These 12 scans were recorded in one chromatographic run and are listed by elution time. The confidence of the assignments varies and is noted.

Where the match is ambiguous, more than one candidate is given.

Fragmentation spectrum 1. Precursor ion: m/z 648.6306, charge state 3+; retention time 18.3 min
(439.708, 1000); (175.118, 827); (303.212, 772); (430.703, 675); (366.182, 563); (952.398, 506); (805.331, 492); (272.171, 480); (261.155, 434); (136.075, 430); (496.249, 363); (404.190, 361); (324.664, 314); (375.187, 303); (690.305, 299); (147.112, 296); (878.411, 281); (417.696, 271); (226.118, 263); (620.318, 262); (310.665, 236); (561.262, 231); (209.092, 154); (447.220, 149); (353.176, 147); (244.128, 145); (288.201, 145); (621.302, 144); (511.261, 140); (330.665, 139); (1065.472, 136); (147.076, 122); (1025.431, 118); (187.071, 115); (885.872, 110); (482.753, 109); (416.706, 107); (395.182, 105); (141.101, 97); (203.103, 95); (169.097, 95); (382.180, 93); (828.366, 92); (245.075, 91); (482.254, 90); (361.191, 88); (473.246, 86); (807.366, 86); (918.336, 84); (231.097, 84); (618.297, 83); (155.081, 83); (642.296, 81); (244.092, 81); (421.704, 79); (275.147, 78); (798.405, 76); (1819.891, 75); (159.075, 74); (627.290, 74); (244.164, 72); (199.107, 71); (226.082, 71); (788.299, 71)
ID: APARDHTEIFDENGENK via the M+1 peak [strong, 90%]
Formula: C81H123N25O31
Share of listed intensity explained: 53%
Peak annotations: a2 (141.101); y1 (147.112); int(GE-CO) (159.075); b2 (169.097); int(GE) (187.071); int(TE-CO) (203.103); int(EN-H2O) (226.082); int(TE) (231.097); int(EN) (244.092); y2-NH3 (244.128); int(DE) (245.075); y2 (261.155); b6++ (324.664); b7-H2O++ (366.182); b7++ (375.187); b8-H2O++ (430.703); b8++ (439.708); y4 (447.220); b9++ (496.249); b5 (511.261); y5 (561.262); b11-H2O++ (618.297); p-H2O+++ (642.296); y6 (690.305); y7-NH3 (788.299); y7 (805.331); b8 (878.411); y8 (952.398); y9 (1065.472)

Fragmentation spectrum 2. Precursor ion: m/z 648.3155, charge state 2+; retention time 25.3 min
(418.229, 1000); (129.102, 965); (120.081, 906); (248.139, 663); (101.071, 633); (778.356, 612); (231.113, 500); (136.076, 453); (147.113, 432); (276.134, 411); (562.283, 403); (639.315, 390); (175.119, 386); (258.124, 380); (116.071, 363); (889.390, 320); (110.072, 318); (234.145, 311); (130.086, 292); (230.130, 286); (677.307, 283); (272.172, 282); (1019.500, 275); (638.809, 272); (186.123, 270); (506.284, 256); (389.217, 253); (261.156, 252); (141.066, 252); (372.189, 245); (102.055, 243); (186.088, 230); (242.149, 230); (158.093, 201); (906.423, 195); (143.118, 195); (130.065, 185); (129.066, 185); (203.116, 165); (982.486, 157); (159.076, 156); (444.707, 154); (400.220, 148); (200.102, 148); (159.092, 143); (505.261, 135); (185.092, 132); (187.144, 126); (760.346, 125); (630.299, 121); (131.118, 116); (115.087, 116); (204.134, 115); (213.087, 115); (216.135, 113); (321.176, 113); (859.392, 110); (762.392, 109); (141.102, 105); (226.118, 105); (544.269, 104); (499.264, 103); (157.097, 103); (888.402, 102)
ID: QFLQTDGSPSSK via the M+1 peak [strong, 90%]
Formula: C55H87N15O21
Share of listed intensity explained: 62%
Peak annotations: a1 (101.071); imm F (120.081); y1-H2O (129.102); y1-NH3 (130.086); y1 (147.113); int(SP-CO) (157.097); int(SP) (185.092); y2-H2O (216.135); y2 (234.145); int(LQ) (242.149); a2 (248.139); b2-H2O (258.124); b2 (276.134); y3 (321.176); b3-NH3 (372.189); b3 (389.217); y4-H2O (400.220); y4 (418.229); y9-H2O++ (444.707); b4-H2O (499.264); y5 (505.261); y6-H2O (544.269); y6 (562.283); p-H2O++ (638.809); p-H2O++ M+1 (639.315); y7 (677.307); y8-H2O (760.346); y8 (778.356); b8-H2O (859.392); y9-H2O (888.402); y9-NH3 (889.390); y9 (906.423); y10 (1019.500)

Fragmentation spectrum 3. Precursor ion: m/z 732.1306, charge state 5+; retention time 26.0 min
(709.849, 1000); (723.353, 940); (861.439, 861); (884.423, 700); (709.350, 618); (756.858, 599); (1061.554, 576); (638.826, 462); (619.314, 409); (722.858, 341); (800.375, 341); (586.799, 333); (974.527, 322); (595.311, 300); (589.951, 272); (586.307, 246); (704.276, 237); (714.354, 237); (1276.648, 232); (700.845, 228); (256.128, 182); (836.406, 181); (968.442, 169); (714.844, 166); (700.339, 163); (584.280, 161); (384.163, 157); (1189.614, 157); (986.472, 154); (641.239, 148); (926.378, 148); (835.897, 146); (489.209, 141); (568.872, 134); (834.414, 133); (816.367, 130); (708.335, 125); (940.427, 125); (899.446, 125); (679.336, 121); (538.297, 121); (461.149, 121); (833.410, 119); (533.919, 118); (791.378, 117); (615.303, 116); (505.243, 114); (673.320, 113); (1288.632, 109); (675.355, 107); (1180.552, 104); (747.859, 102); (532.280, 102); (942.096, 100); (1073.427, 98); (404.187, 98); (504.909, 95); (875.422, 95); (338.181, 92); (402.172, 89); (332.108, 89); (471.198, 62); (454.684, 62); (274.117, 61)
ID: IIESDEEPPTDDDTTTEPASPADDKSSHHTVYR via the M+1 peak [strong, 90%]
Formula: C152H231N41O64
Share of listed intensity explained: 30%
Peak annotations: int(PAS) (256.128); int(ESD) (332.108); y2 (338.181); int(ESDE) (461.149); y13+++ (504.909); y13+++ M+1 (505.243); y14+++ (533.919); y4 (538.297); y16+++ (589.951); y10++ (615.303); int(PPTDDD) (641.239); y5 (675.355); y12++ (708.335); y13-H2O++ (747.859); y13++ (756.858); y14-H2O++ (791.378); y14++ (800.375); b7 (816.367); y15++ (835.897); y16-H2O++ (875.422); y16++ (884.423); y7 (899.446); y17-NH3++ (940.427); y8 (986.472)

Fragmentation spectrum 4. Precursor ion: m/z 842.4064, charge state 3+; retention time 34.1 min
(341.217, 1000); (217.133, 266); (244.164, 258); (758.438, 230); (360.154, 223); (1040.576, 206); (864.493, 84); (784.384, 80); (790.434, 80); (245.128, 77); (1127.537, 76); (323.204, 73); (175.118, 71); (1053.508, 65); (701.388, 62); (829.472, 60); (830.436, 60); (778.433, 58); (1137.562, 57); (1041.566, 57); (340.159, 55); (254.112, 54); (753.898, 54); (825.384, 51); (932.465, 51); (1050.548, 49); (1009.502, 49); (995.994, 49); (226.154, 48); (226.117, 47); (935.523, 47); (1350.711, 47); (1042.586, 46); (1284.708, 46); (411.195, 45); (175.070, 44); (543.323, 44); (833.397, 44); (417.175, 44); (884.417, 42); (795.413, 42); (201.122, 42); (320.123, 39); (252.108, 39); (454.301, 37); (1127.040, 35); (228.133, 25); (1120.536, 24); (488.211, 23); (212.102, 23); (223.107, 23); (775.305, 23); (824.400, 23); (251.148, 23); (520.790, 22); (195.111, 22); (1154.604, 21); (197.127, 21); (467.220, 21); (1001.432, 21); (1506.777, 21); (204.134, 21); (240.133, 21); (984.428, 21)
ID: SSPFDGANGDVQGNKDAPNQALPPK via the M+1 peak [strong, 85%]
Formula: C107H166N32O39
Share of listed intensity explained: 50%
Peak annotations: b2 (175.070); y2-H2O (226.154); y2 (244.164); b3-H2O (254.112); int(FDG) (320.123); y3-H2O (323.204); int(PNQ) (340.159); y3 (341.217); int(PFD) (360.154); int(APNQ) (411.195); int(PFDG) (417.175); y4 (454.301); int(PFDGA) (488.211); y8 (864.493); y9 (935.523); y20++ (995.994); y10 (1050.548); y21++ (1053.508); y22++ (1127.040); y22++ M+1 (1127.537)

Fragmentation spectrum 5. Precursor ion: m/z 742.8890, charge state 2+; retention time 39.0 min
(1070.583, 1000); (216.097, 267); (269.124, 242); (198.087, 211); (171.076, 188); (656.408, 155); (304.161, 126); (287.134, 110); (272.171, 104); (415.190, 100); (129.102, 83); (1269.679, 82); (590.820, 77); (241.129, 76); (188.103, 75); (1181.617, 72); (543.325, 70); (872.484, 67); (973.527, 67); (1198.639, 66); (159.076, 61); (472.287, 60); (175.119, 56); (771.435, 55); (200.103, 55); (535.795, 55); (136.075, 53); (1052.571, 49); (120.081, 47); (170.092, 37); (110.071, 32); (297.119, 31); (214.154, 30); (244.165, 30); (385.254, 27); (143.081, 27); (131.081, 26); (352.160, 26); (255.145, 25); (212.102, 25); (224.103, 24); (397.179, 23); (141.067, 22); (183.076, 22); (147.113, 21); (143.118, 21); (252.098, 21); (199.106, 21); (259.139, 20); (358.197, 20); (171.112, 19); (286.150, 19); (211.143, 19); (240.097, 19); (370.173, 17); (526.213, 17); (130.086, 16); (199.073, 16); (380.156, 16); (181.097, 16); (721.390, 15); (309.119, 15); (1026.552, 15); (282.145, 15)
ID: [Carbamidomethyl]-ASAQPTTDLASLPR [moderate, 70%]
Peak annotations: int(SA-CO) (131.081); int(SA-H2O) (141.067); int(SA) (159.076); int(PT-CO) (171.112); y1 (175.119); int(PT-H2O) (181.097); a2 (188.103); b2-H2O (198.087); int(PT) (199.106); int(AQ) (200.103); int(LP) (211.143); b2 (216.097); y2-NH3 (255.145); a3 (259.139); b3-H2O (269.124); y2 (272.171); b3 (287.134); y3 (385.254); b4-H2O (397.179); b4 (415.190); y4 (472.287); y10++ (535.795); y5 (543.325); y11-H2O++ (590.820); y6 (656.408); y7 (771.435); y8 (872.484); y9 (973.527); y10-H2O (1052.571); y10 (1070.583); y11-NH3 (1181.617); y11 (1198.639); y12 (1269.679)

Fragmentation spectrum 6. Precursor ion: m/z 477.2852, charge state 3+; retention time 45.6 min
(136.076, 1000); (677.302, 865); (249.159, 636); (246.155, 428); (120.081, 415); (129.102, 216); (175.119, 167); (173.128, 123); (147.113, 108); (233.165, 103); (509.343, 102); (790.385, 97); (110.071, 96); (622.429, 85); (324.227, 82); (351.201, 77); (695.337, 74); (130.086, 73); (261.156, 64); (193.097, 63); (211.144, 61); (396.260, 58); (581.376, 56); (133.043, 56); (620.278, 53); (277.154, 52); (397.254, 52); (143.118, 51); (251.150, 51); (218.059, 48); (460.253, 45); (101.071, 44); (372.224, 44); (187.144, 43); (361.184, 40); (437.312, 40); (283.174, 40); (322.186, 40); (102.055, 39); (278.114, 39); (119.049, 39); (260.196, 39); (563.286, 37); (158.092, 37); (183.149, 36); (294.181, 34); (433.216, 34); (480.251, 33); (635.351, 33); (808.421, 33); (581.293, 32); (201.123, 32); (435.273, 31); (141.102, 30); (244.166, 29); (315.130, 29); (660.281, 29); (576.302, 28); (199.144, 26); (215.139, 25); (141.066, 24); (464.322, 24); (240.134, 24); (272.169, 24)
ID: [Carbamidomethyl]-KPILILNTEGFK [weak, 55%]; else K[Carbamidomethyl]PILILNTEGFK [very weak, 5%]
Peak annotations (top candidate): imm E (102.055); imm F (120.081); y1-H2O (129.102); y1-NH3 (130.086); y1 (147.113); y2-NH3 (277.154); b2 (283.174); y2 (294.181); y3 (351.201); b3 (396.260); b4 (509.343); y5-H2O (563.286); y5 (581.293); b5 (622.429); y6 (695.337); y7 (808.421)

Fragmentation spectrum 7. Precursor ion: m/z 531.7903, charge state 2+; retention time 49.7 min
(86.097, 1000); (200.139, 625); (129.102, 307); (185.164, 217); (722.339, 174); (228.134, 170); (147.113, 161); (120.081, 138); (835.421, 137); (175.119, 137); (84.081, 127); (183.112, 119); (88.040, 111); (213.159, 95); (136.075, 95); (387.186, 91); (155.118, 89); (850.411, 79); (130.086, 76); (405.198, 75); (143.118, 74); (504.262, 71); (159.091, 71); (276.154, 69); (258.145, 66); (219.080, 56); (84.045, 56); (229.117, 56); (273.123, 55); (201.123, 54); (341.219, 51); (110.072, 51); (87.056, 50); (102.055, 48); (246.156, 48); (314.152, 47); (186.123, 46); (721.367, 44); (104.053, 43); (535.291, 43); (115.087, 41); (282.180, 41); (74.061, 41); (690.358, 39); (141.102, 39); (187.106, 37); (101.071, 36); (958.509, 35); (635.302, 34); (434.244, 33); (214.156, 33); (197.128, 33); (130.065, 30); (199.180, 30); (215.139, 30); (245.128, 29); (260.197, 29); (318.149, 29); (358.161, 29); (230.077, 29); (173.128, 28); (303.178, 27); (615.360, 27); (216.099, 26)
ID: VLEWTGMVK [moderate, 70%]
Peak annotations: imm T (74.061); imm E-H2O (84.045); imm K-NH3 (84.081); imm L/I (86.097); imm E (102.055); imm M (104.053); y1-H2O (129.102); y1-NH3 (130.086); y1 (147.113); imm W (159.091); a2 (185.164); b2 (213.159); y4 (434.244); y5 (535.291); y6 (721.367); y7 (850.411)

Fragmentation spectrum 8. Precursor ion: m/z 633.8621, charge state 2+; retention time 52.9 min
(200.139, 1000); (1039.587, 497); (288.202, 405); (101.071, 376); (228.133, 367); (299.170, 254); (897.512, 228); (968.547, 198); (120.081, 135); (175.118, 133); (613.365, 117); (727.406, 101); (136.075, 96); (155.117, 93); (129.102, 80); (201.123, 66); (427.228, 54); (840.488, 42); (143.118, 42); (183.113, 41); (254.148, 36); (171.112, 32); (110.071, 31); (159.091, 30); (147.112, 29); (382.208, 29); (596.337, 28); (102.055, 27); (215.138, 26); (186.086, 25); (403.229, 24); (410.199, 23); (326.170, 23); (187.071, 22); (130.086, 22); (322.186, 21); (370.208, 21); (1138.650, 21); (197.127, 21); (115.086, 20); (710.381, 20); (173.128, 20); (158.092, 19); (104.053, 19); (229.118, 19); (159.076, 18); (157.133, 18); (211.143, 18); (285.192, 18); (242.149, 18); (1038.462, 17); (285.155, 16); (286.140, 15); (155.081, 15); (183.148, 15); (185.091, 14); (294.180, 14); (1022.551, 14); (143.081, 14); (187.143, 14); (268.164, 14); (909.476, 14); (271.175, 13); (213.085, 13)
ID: [Carbamidomethyl]-AVAAGLNPLDLR [moderate, 80%]
Peak annotations: a1 (101.071); int(AA-CO) (115.086); int(AA) (143.081); int(VA-CO) (143.118); y1-NH3 (158.092); int(VA) (171.112); y1 (175.118); int(PL-CO) (183.148); a2 (200.139); int(LD-CO) (201.123); int(PL) (211.143); b2 (228.133); int(LD) (229.118); int(VAA) (242.149); a3 (271.175); int(GLN) (285.155); y2 (288.202); b3 (299.170); int(PLD) (326.170); b4 (370.208); int(GLNP) (382.208); y3 (403.229); b5 (427.228); y5-NH3 (596.337); y5 (613.365); y6-NH3 (710.381); y6 (727.406); y7 (840.488); y8 (897.512); y9 (968.547); y10-NH3 (1022.551); y10 (1039.587); y11 (1138.650)

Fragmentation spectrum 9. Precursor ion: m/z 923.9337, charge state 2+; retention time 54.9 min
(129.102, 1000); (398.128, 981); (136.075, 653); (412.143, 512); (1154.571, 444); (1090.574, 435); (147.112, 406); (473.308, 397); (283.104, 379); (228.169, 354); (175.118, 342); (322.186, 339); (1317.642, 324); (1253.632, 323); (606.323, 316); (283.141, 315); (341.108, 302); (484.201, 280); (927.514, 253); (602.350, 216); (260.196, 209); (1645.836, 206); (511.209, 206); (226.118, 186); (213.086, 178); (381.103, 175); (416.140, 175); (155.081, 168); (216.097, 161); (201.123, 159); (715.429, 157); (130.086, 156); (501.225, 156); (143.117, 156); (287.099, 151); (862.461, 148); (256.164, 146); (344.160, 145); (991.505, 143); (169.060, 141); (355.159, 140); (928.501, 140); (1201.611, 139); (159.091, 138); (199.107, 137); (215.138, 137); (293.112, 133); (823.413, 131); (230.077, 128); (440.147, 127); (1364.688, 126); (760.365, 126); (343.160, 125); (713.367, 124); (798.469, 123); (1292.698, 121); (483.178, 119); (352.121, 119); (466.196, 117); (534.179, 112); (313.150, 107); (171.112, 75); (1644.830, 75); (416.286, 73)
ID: EGNDLYYEM[Oxidation]IEGGVIK via the M+1 peak [very strong, 99%]
Formula: C81H124N18O29S
Share of listed intensity explained: 52%
Peak annotations: y1-H2O (129.102); y1-NH3 (130.086); imm Y (136.075); y1 (147.112); b2-H2O (169.060); y2 (260.196); b3-H2O (283.104); int(GND) (287.099); int(NDL) (343.160); b4-H2O (398.128); b4 (416.140); y4 (416.286); int(YEM[Oxidation]) (440.147); y5 (473.308); b5-H2O (511.209); y6 (602.350); y7 (715.429); y8-CH4SO (798.469); y8 (862.461); y9-CH4SO (927.514); y9 (991.505); y10-CH4SO (1090.574); y10 (1154.571); y11-CH4SO (1253.632); y11 (1317.642)

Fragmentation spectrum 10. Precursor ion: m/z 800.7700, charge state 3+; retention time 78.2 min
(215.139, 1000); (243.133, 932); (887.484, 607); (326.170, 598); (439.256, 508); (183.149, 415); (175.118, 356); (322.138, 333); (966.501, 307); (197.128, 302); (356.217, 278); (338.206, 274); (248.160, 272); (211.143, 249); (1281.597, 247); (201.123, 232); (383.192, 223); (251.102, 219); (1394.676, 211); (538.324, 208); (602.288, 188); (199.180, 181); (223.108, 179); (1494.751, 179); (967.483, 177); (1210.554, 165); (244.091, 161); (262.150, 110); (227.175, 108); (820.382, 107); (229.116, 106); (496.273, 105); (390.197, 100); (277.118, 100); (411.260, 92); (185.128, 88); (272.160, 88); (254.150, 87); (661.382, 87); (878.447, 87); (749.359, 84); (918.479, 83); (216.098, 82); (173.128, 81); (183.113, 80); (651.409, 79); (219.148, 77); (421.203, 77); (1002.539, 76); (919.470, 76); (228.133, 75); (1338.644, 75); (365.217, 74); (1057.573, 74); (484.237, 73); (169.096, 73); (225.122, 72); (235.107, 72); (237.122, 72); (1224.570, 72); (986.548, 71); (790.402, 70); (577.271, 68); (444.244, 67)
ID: EILLPIDIVIADKFD[Carbamidomethyl]AEAETK [very weak, 15%]; else EILLPIDIVIAD[Carbamidomethyl]KFDAEAETK [very weak, 10%]
Peak annotations (top candidate): a2 (215.139); b2-H2O (225.122); b2 (243.133); y2 (248.160); int(PID) (326.170); b3-H2O (338.206); b3 (356.217); int(LPID) (439.256); int(PIDIV) (538.324); int(PIDIVI) (651.409); y17++ (966.501); y10 (1210.554); y11 (1281.597); y12 (1394.676)

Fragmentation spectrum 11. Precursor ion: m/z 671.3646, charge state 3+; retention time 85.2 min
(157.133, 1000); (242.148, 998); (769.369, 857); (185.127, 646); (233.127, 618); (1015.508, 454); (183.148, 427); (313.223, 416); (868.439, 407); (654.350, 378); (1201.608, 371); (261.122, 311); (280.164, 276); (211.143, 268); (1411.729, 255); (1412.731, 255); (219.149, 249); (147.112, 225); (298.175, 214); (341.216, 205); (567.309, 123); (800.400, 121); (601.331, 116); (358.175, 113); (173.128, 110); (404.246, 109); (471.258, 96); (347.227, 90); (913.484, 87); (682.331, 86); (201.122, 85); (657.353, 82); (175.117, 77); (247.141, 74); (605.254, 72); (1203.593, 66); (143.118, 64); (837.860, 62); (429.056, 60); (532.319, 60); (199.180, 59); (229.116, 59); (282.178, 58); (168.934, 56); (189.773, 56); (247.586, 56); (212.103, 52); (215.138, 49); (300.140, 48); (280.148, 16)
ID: AIGVPYPLSVFVDSYGTVK [very strong, 99%]
Formula: C96H146N20O27
Error: +2.7 ppm
Share of listed intensity explained: 85%
Peak annotations: y1 (147.112); a2 (157.133); int(LS-CO) (173.128); int(PL-CO) (183.148); b2 (185.127); int(LS) (201.122); int(PL) (211.143); int(VF-CO) (219.149); int(PY-CO) (233.127); b3 (242.148); int(VF) (247.141); int(PY) (261.122); int(PLS-H2O) (280.164); int(PLS) (298.175); a4 (313.223); b4 (341.216); y3 (347.227); int(PYP) (358.175); y4 (404.246); int(PYPL) (471.258); y5 (567.309); b6 (601.331); int(PYPLSV) (657.353); y7 (769.369); y8 (868.439); y9 (1015.508); y11 (1201.608); y13 (1411.729); y13 M+1 (1412.731)

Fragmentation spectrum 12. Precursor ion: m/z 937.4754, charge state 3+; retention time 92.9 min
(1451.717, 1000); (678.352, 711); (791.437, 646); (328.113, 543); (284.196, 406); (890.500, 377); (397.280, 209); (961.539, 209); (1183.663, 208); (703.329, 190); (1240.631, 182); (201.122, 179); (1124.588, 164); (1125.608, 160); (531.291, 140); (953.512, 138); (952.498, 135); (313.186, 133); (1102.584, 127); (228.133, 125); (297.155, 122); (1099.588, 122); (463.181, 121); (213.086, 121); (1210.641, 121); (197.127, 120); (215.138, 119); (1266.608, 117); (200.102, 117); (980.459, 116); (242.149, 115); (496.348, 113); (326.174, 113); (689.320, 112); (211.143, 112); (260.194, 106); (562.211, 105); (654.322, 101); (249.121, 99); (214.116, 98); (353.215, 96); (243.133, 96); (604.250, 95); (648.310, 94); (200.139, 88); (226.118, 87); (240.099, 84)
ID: VALLVC[Carbamidomethyl]PAQFC[Carbamidomethyl]VPDDYAVLFENLR via the M+1 peak [strong, 90%]
Formula: C128H197N31O36S2
Share of listed intensity explained: 62%
Peak annotations: int(VP) (197.127); int(AQ) (200.102); int(NL-CO) (200.139); int(PD) (213.086); int(NL) (228.133); b3 (284.196); int(PAQ) (297.155); int(PDD) (328.113); b4 (397.280); b5 (496.348); y4 (531.291); int(PDDYA) (562.211); int(PAQFC[Carbamidomethyl]) (604.250); y5 (678.352); y6 (791.437); y7 (890.500); y8 (961.539); b10 (1099.588); y9 (1124.588); y12 (1451.717)

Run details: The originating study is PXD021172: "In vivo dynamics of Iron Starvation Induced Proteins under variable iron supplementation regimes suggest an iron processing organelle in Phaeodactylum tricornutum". The sample was prepared from Phaeodactylum tricornutum. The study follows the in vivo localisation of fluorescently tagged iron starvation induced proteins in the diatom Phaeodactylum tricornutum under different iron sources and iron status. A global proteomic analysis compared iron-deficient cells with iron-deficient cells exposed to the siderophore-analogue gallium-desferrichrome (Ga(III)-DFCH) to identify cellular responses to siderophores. Experimental condition: material: cells. Protease for the digest: trypsin. What were the spectra measured on? Q Exactive Plus.